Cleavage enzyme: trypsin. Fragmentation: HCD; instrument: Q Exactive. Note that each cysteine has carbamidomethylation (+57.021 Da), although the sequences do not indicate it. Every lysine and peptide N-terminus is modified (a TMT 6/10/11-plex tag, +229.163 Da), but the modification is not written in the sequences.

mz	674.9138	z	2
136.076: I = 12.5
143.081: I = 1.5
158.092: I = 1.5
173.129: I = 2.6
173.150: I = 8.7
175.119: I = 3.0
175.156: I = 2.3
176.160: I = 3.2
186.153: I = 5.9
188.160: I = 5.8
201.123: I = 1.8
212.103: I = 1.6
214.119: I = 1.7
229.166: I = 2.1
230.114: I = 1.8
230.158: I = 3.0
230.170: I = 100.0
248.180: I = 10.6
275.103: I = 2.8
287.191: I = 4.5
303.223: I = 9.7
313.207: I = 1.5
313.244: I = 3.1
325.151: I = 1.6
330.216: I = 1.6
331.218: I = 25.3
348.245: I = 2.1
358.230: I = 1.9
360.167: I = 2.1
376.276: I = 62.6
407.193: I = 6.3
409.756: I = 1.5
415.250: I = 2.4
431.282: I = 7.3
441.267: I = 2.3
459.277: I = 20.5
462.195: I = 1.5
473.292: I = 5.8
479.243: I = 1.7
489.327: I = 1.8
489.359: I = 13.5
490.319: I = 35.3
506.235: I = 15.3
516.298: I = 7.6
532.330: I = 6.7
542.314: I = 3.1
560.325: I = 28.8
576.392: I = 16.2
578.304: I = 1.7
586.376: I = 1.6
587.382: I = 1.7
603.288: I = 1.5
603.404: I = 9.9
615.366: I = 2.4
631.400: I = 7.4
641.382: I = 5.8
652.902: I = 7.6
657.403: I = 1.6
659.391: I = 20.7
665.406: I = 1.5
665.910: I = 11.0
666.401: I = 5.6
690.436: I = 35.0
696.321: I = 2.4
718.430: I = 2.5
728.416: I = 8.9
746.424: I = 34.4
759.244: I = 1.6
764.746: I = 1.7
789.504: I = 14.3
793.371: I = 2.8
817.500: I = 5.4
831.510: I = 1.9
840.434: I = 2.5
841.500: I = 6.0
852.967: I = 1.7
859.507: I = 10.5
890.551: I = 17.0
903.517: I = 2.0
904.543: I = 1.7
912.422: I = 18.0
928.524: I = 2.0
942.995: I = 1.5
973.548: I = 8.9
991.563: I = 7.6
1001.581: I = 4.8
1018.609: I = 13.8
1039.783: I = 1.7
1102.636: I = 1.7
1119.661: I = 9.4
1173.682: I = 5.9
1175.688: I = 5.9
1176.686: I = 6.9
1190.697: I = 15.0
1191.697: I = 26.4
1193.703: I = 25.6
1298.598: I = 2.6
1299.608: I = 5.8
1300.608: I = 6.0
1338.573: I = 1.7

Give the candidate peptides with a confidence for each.
TQTVSINK
Conf.: confident

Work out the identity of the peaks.
173.129 → int TV-CO
201.123 → int TV
212.103 → int QT-H2O
230.114 → int QT
230.170 → intact tag
303.223 → a1
331.218 → b1
376.276 → y1
431.282 → a2
441.267 → b2-H2O
459.277 → b2
473.292 → y2-NH3
490.319 → y2
532.330 → a3
542.314 → b3-H2O
560.325 → b3
586.376 → y3-NH3
603.404 → y3
631.400 → a4
641.382 → b4-H2O
659.391 → b4
665.910 → p-H2O(2+)
666.401 → p-NH3(2+)
690.436 → y4
718.430 → a5
728.416 → b5-H2O
746.424 → b5
789.504 → y5
831.510 → a6
841.500 → b6-H2O
859.507 → b6
890.551 → y6
973.548 → b7
1001.581 → y7-NH3
1018.609 → y7

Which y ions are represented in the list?
y1, y2, y3, y4, y5, y6 and y7.

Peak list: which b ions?
b1, b2, b3, b4, b5, b6 and b7.

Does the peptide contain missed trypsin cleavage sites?
Zero missed sites.